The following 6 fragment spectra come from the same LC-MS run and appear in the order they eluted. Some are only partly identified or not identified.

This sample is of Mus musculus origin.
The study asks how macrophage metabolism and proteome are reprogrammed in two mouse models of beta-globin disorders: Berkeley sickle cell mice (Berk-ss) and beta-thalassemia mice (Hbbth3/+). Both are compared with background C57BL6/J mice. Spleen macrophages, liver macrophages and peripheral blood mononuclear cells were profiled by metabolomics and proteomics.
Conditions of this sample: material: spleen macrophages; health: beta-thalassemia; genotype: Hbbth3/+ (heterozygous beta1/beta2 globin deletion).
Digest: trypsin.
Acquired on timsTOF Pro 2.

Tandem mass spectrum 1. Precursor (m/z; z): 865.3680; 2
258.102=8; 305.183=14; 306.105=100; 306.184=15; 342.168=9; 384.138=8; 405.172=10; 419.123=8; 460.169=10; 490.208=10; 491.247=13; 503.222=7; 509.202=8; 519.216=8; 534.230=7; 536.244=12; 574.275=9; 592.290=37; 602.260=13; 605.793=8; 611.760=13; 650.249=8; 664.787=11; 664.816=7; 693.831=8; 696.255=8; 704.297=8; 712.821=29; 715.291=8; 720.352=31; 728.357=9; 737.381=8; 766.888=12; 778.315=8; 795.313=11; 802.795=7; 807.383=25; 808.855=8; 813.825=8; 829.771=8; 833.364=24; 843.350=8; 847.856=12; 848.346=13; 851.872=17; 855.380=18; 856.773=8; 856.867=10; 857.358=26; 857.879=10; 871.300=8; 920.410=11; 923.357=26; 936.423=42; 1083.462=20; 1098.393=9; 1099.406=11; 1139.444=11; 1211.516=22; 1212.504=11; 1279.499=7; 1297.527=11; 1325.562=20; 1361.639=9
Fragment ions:
- b2, 306.105
- y9, 936.423
- y6, 592.290
- y7, 720.352
- y13++, 712.821
- b7, 923.357
- y8, 807.383
- y11, 1211.516
- y10, 1083.462
- y12, 1325.562
- y3, 305.183
- y5, 491.247
- b3, 405.172
- p-NH3++, 856.867
- y6-H2O, 574.275
- b4, 519.216
- y13-NH3++, 704.297
- b11-NH3, 1279.499
Proposed peptides:
* SW(+31.99)VNQM(+15.99)ESQTGEASK [probable, 90%]
Molecular formula: C69H108N20O30S | Matched intensity: 47% | Source protein: Ras GTPase-activating-like protein IQGAP1 (Iqgap1, Q9JKF1)

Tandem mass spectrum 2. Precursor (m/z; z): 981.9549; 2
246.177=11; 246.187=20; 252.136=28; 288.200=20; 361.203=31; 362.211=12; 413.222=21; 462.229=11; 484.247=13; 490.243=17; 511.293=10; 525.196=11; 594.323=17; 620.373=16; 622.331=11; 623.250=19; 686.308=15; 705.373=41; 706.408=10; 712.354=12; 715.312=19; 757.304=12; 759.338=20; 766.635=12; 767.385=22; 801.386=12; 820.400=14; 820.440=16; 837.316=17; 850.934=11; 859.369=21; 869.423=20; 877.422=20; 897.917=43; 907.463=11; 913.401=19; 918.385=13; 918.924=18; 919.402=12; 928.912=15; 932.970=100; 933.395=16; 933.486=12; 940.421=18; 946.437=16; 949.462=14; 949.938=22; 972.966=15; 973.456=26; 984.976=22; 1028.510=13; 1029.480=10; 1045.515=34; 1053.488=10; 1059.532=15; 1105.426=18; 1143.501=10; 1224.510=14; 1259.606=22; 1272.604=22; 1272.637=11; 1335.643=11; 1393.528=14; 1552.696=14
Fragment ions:
- p-H3PO4++, 932.970
- y16++, 897.917
- y6, 705.373
- y9, 1045.515
- y3, 361.203
- b3-H2O, 252.136
- p-NH3++, 973.456
- b16++, 859.369
- y4, 490.243
- b7-H3PO4, 594.323
- y17++, 946.437
- p-H2O++, 972.966
- y7, 820.400
- b9, 918.385
- y2, 246.177
- b11, 1143.501
Proposed peptides:
* APTAALS(+79.97)PEPQDSKEDVK [probable, 95%]
Molecular formula: C80H132N21O34P | Matched intensity: 37%

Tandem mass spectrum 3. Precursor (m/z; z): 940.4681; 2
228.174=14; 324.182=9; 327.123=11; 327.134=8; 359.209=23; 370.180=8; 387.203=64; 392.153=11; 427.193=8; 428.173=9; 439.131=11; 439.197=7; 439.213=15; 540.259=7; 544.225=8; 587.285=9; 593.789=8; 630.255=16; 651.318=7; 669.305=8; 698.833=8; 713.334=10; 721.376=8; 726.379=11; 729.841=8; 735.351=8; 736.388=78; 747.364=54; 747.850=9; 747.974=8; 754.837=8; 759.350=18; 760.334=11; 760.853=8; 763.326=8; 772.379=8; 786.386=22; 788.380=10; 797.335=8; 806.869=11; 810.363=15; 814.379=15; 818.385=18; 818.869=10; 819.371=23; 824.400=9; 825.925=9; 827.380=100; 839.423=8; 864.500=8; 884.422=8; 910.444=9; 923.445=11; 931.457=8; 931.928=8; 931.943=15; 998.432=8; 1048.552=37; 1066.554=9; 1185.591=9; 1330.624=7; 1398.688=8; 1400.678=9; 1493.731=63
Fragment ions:
- y13++, 827.380
- y6, 736.388
- b3, 387.203
- y12, 1493.731
- y12++, 747.364
- y8-H2O, 1048.552
- a3, 359.209
- y13-H2O++, 818.385
- p-NH3++, 931.943
- b7, 814.379
- y3, 439.213
- b6, 713.334
- y13-NH3++, 818.869
- internal PDNT, 428.173
- y8, 1066.554
- y11++, 698.833
- p-H2O++, 931.457
- b8-H2O, 998.432
- b7-NH3, 797.335
- y4, 540.259
Proposed peptides:
* LLC(+57.02)PDNTW(+15.99)KPVTEYK [favoured, 75%]
* something unlisted [outside chance, 25%]

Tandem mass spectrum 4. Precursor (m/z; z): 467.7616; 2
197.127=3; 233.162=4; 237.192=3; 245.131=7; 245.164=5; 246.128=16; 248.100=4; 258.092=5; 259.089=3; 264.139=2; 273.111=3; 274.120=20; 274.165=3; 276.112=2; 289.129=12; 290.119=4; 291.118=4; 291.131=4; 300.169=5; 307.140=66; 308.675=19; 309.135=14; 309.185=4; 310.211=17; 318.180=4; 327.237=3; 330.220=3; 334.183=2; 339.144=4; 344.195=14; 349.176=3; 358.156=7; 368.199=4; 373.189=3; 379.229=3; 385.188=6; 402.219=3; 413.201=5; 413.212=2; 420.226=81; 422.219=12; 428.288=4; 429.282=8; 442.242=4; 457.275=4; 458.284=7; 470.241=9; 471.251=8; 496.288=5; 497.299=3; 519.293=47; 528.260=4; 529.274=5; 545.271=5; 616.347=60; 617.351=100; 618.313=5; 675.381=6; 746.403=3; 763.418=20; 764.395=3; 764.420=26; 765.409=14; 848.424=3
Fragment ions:
- y5 13C, 617.351
- y3, 420.226
- y2, 307.140
- y5, 616.347
- y4, 519.293
- y6 13C, 764.420
- internal LC(+57.02), 274.120
- y6, 763.418
- y5++, 308.675
- internal PVL, 310.211
- internal LC(+57.02)-CO, 246.128
- internal FPV, 344.195
- y2-H2O, 289.129
- internal PVLC(+57.02), 470.241
- b3-H2O, 300.169
- b5-H2O, 496.288
- b3, 318.180
- y2-NH3, 290.119
- internal VLC(+57.02), 373.189
- internal PV, 197.127
Proposed peptides:
* GIFPVLC(+57.02)K picked at isotope +1 [favoured, 80%]
* something unlisted [outside chance, 20%]

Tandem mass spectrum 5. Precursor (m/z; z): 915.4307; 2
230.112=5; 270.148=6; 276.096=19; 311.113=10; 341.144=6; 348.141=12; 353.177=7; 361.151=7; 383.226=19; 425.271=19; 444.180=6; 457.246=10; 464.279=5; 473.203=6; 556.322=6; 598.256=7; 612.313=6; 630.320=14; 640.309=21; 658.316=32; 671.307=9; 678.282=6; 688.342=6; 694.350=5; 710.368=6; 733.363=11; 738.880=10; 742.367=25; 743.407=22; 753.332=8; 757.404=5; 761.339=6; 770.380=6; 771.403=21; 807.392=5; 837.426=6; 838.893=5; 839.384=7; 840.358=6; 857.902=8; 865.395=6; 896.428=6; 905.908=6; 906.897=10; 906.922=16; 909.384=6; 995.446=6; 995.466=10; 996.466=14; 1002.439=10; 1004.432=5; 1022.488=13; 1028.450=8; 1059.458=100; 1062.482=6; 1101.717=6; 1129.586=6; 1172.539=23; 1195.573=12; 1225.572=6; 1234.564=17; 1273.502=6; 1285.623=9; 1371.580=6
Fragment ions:
- y9, 1059.458
- b6, 658.316
- y13++, 742.367
- y10, 1172.539
- a7, 743.407
- b7, 771.403
- b6-H2O, 640.309
- internal APTL, 383.226
- b2, 276.096
- p-NH3++, 906.922
- a6, 630.320
- y13-H2O++, 733.363
- y8, 1002.439
- y9-CH4SO, 995.466
- y11, 1285.623
- y7, 839.384
- b11, 1225.572
- b4, 444.180
- y6-CH4SO, 688.342
- y13-CH4SO++, 710.368
Proposed peptides:
* GW(+31.99)APTLIGYSM(+15.99)QGLC(+57.02)K [probable, 90%]
Molecular formula: C80H124N20O25S2 | Matched intensity: 53% | Source protein: Solute carrier family 25 member 3 (Slc25a3, Q8VEM8)

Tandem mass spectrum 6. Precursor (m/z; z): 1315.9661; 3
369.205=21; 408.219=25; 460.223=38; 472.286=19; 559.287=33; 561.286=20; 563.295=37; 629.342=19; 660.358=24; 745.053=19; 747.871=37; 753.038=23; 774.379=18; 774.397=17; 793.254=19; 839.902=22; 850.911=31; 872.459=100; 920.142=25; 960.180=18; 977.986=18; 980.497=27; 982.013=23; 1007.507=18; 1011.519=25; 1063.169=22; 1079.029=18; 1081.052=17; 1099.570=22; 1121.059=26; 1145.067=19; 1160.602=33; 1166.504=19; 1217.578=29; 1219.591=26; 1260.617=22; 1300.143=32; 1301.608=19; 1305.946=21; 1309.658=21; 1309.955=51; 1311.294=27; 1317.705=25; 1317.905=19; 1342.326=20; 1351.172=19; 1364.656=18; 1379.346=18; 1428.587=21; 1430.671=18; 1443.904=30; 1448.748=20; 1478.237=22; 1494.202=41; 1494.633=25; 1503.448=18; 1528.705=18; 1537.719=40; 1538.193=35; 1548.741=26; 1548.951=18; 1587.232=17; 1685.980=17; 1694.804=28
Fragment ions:
- b8, 872.459
- p-H2O+++, 1309.955
- y25++, 1494.202
- y26++, 1537.719
- b4, 460.223
- y13++, 747.871
- b5, 559.287
- b11, 1217.578
- y19++, 1145.067
- y5, 629.342
- y26-H2O++, 1528.705
- y17++, 1007.507
- y18++, 1081.052
- y27++, 1587.232
Proposed peptides:
* VTC(+57.02)VVVDVSEEEPDVQFSWFVNN(+0.98)VEVHTAQTQPR [uncertain, 40%]
* VTC(+57.02)VVVDVSEEEPDVQFSWFVN(+0.98)NVEVHTAQTQPR [outside chance, 30%]
* something unlisted [outside chance, 30%]
The site of the modification is ambiguous.